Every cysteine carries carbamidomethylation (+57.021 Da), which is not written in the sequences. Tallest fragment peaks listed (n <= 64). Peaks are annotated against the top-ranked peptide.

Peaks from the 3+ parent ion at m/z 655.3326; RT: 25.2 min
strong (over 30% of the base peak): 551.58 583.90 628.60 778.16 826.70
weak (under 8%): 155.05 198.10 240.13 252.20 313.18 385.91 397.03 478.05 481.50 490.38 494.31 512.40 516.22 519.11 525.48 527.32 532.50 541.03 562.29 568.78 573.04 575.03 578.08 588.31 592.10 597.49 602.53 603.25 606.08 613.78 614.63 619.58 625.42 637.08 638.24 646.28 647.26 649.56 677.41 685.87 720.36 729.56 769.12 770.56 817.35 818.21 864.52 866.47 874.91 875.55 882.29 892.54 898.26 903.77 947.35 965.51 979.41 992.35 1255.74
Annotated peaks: {"y6+": 614.63, "y7+": 770.56, "y12+": 1255.74, "y12++": 628.60, "y14++": 729.56, "y15++": 778.16, "y15+++": 519.11, "y16++": 826.70, "y16+++": 551.58, "y17++": 874.91, "y17+++": 583.90, "y18++": 903.77, "y6-NH3+": 597.49, "precursor-H2O+++": 649.56}
Matches:
  ASGPPPSDPSVSDRPVSVGR, probability 0.99
Formula: C82H134N26O30 | Calculated monoisotopic mass: 1962.9759 Da | Mass error: +0.0 ppm

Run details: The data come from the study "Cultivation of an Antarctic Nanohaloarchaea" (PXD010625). The sample: run type: fraction series; organism: Candidatus Nanohaloarchaeum antarcticus with Halorubrum lacusprofundi (enrichment co-culture); material: cells (whole cell protein extract); extract: SDS-PAGE gel slice, in-gel trypsin digest; fraction: gel slice 175-315 kDa. Protease: trypsin. Which instrument? Orbitrap Fusion Lumos. Fragment tolerance: 0.5 m/z.